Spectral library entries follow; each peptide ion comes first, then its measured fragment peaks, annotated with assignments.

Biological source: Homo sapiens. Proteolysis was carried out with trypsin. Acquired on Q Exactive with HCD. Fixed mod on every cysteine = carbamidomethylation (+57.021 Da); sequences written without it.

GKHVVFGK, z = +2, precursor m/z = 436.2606
101.108=20 imm. K
102.055=30
104.053=12
110.071=281 imm. H
112.087=65
115.087=19
120.081=49 imm. F
129.102=999 y1-H2O
130.086=199 y1-NH3
136.075=17
139.086=21
141.102=40
147.113=193 y1
151.086=21
158.092=17
168.113=26 b2-H2O
169.097=68 b2-NH3
175.119=108
186.123=224 b2
199.144=20 int(VV)
204.134=230 y2
209.082=20
209.139=120 int(HV-CO)
213.134=23
221.103=13
231.124=198
237.134=160 int(HV)
240.134=22
249.098=27
292.132=31
305.172=89 b3-H2O
318.192=108
323.183=45 b3
336.202=115 int(HVV)
343.702=400 y6++
351.202=246 y3
384.212=19
394.255=32 a4
404.240=27 b4-H2O
407.244=109
422.250=86 b4
425.256=27
427.252=27 p-H2O++
450.270=238 y4
451.229=44
483.269=42 int(HVVF)
486.268=34
493.324=20 a5
511.263=24
521.319=55 b5
538.336=21
540.292=40
549.339=219 y5
557.305=19
558.301=24
573.334=20
574.328=22
580.271=128
624.347=24
626.330=24
667.375=29
668.386=47 b6
686.397=259 y6
725.410=16 b7
Match confidence: 0.99

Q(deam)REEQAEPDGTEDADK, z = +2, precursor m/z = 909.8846
100.095=37
100.151=25
101.096=170
101.152=105
105.264=30
129.102=143 y1-H2O
130.086=123 y1-NH3
147.112=269 y1
226.118=37
227.462=29
227.477=24
227.537=29
244.129=31 y2-H2O
262.139=268 y2
269.124=35 b2-NH3
286.151=36 b2
333.176=325 y3
415.192=33 b3
448.203=206 y4
544.234=110 b4
559.233=26 y5-H2O
577.245=82 y5
597.212=28
615.224=112 int(PDGTED)
672.293=81 b5
678.292=45 y6
715.335=52 a6
717.301=30 y7-H2O
735.313=495 y7
743.329=152 b6
783.277=24
801.287=123
836.833=24 b15++
844.377=111 a7
845.362=145 y15++
850.340=50 y8
854.362=116 b7-H2O
871.386=27
872.372=999 b7
891.871=80
900.382=29
900.876=909 p-H2O++
929.382=100 y9-H2O
947.392=712 y9
969.421=31 b8
1058.425=43 y10-H2O
1066.442=74 b9-H2O
1076.435=64 y10
1084.451=557 b9
1141.471=58 b10
1147.471=67 y11
1224.509=38 b11-H2O
1242.522=66 b11
1258.507=30 y12-NH3
1275.518=28
1343.557=33
1353.551=27 b12-H2O
1371.563=123 b12
1468.576=56 b13-H2O
1486.589=322 b13
1557.627=111 b14
1654.644=34 b15-H2O
1672.653=233 b15
1690.669=36
Match confidence: 0.99

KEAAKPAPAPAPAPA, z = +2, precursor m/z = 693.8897
110.071=21
129.102=214
141.102=62
145.336=16
147.112=70
157.097=19
160.369=19
169.097=88 y2-H2O
187.107=999 y2
194.934=17
201.086=20 int(EA)
201.123=29
233.094=17
234.123=39
240.134=61 b2-H2O
242.186=18
258.144=117 b2
262.118=194
266.149=21 int(PAP)
276.155=125
280.374=15
303.881=106
309.191=25
319.140=260
332.127=18
337.187=103 y4-H2O
355.197=175 y4
362.249=20
375.223=23
390.214=28
400.217=30 b4
415.163=22
416.167=26
418.208=72
426.233=22 y5
432.245=163
433.174=16
465.243=23
471.252=17
476.352=16
481.276=26 b10++
505.274=28 int(PAPAPA)
516.796=94 b11++
523.288=89 y6
528.312=88 b5
547.255=38
565.322=33 b12++
579.314=38
586.844=38
600.839=86 b13++
675.353=114
676.329=177
691.374=24 y8
696.403=105 b7
801.455=20
859.463=35 y10
864.491=189 b9
923.566=20
941.499=25
1004.592=31 a11
1032.580=422 b11
1129.631=30 b12
1172.681=68 a13
1200.669=352 b13
Match confidence: 0.99

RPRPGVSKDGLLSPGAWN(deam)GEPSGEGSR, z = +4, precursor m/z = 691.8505
102.055=110 imm. E
110.071=144
120.081=81
129.102=327
136.075=93
147.113=98
155.081=53 int(PG)
159.091=398 imm. W
173.081=97
173.091=73
175.119=170 y1
226.118=95 int(PGA)
249.159=55
277.155=84
286.150=61
302.097=76 int(N(deam)GE)
315.165=86
319.172=109 y3
345.164=394 y7++
476.224=111
497.232=57
497.282=82 b9++
505.234=94 y5
530.300=114 b16+++
582.334=50 b11++
588.748=74 y11++
592.267=171 y6
592.327=57 b17+++
624.879=56
638.878=113 b12++
650.824=215
651.825=627
657.309=54
671.309=53 y7-H2O
673.388=186 b13-H2O++
675.319=182
682.393=258 b13++
687.414=64
689.319=999 y7
697.328=58
701.305=80 y14++
759.428=131 b15++
780.950=424
791.380=68
794.947=662 b16++
801.729=51
810.420=55
818.362=121 y8
873.988=94
875.383=255 y9
887.988=175 b17++
899.367=128
905.471=75
946.001=69
972.401=56 y10-H2O
974.010=57 b19++
974.514=117 b19++ 13C
990.410=646 y10
993.457=134
1004.531=54
1025.033=56
1038.530=126 b20++
1068.530=110
1176.489=174 y11
Match confidence: 0.99